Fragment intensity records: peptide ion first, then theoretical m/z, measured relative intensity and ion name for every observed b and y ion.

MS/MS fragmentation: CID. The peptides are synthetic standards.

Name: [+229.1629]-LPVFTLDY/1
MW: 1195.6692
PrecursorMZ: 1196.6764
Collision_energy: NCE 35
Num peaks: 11
343.254 280 b1
410.192 20 y3
440.307 90 b2
511.240 140 y4
539.375 480 b3
658.308 190 y5
686.444 500 b4
787.492 569 b5
854.429 370 y7
900.576 350 b6
1015.603 999 b7

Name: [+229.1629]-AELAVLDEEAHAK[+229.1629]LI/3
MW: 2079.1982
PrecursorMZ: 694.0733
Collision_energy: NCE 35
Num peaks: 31
245.186 42 y2
301.207 42 b1
405.774 208 y5(2+)
430.250 104 b2
441.292 104 y6(2+)
505.813 62 y7(2+)
543.334 146 b3
570.335 291 y8(2+)
602.444 583 y3
614.371 416 b4
627.848 250 y9(2+)
673.481 999 y4
684.390 83 y10(2+)
704.370 375 b11(2+)
713.440 479 b5
733.924 62 y11(2+)
739.888 500 b12(2+)
769.443 62 y12(2+)
810.540 416 y5
825.985 83 y13(2+)
826.524 333 b6
881.577 167 y6
890.506 42 y14(2+)
918.517 42 b13(2+)
941.551 479 b7
1010.620 62 y7
1070.593 104 b8
1139.662 21 y8
1199.636 187 b9
1254.689 42 y9
1270.673 291 b10

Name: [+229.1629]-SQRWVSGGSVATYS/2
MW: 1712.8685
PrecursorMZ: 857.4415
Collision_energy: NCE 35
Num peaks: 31
269.113 10 y2
317.202 10 b1
441.198 20 y4
445.261 30 b2
515.785 609 b7(2+)
540.266 20 y5
544.296 60 b8(2+)
587.812 360 b9(2+)
601.362 70 b3
627.298 190 y6
635.315 20 y12(2+)
637.346 390 b10(2+)
672.865 779 b11(2+)
684.320 80 y7
699.344 50 y13(2+)
723.389 999 b12(2+)
741.341 60 y8
787.441 90 b4
804.920 879 b13(2+)
828.373 130 y9
886.510 110 b5
973.542 80 b6
1030.563 30 b7
1087.585 30 b8
1113.521 20 y11
1174.617 50 b9
1269.622 20 y12
1273.685 110 b10
1344.722 90 b11
1397.681 10 y13
1445.770 60 b12

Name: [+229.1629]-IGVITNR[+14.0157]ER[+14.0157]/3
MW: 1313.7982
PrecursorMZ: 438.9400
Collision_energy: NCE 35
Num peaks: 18
159.592 10 y2(2+)
189.135 440 y1
244.651 20 y3(2+)
301.672 70 y4(2+)
318.177 60 y2
343.254 110 b1
352.196 10 y5(2+)
400.276 100 b2
408.738 110 y6(2+)
458.272 20 y7(2+)
486.783 260 y8(2+)
488.294 40 y3
499.344 619 b3
563.843 999 b8(2+)
612.428 190 b4
703.385 20 y5
713.476 30 b5
827.519 30 b6

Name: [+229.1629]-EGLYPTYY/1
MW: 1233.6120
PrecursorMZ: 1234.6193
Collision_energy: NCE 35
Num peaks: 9
359.213 50 b1
416.234 170 b2
529.318 559 b3
543.245 50 y4
692.382 999 b4
706.308 40 y5
789.434 50 b5
890.482 230 b6
1053.545 460 b7